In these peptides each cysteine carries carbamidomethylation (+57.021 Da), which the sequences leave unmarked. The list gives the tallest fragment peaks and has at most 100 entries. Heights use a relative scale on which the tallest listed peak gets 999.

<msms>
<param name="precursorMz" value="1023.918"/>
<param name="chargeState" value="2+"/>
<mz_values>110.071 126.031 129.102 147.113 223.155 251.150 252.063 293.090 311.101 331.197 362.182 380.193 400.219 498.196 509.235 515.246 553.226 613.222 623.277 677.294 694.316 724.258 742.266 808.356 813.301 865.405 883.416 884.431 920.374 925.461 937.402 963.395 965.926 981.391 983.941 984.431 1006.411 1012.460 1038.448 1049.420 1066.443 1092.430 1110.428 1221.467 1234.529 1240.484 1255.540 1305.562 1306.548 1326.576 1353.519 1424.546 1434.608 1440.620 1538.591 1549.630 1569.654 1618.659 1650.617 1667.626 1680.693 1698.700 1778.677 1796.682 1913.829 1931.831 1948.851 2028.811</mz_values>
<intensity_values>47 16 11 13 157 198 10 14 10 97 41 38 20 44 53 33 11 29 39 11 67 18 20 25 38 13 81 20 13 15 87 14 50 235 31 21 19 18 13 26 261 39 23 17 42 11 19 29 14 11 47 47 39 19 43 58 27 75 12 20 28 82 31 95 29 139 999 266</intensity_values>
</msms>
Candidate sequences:
#1 HIEENANEEPAAEDS[Phospho]PSK - confident, 99%
Elemental formula: C80H124N23O38P | Calculated mass: 2045.8215 Da | Explained intensity: 59% | Bonds covered: 14 of 17 | Protein match: Uncharacterized protein (A0A913X9C8) | Residues the ladder does not order: H1-I2, P10-A11, P16-S17
Ion assignments: [(110.07, "imm(H)"), (129.10, "y1-H2O"), (147.11, "y1"), (223.16, "a2"), (251.15, "b2"), (331.20, "y3"), (362.18, "b3-H2O"), (380.19, "b3"), (400.22, "y4-H3PO4"), (498.20, "y4"), (509.24, "b4"), (515.25, "y5-H3PO4"), (613.22, "y5"), (623.28, "b5"), (677.29, "b6-NH3"), (694.32, "b6"), (724.26, "y6-H2O"), (742.27, "y6"), (808.36, "b7"), (813.30, "y7"), (883.42, "y9-H3PO4"), (920.37, "b8-NH3"), (937.40, "b8"), (981.39, "y9"), (1012.46, "y10-H3PO4"), (1038.45, "a9"), (1049.42, "b9-NH3"), (1066.44, "b9"), (1092.43, "y10-H2O"), (1110.43, "y10"), (1221.47, "y11-H2O"), (1234.53, "b11"), (1255.54, "y12-H3PO4"), (1305.56, "b12"), (1326.58, "y13-H3PO4"), (1353.52, "y12"), (1424.55, "y13"), (1434.61, "b13"), (1440.62, "y14-H3PO4"), (1538.59, "y14"), (1549.63, "b14"), (1569.65, "y15-H3PO4"), (1618.66, "b15-H3PO4"), (1650.62, "y15-NH3"), (1667.63, "y15"), (1698.70, "y16-H3PO4"), (1778.68, "y16-H2O"), (1796.68, "y16")]

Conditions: The sample originates from Exaiptasia diaphana. The sample: material: whole anemones; extract: TiO2 phosphopeptide enrichment after high pH fractionation. Protease used: trypsin. Fragments with a clear isotope pattern were recalculated as singly charged ions.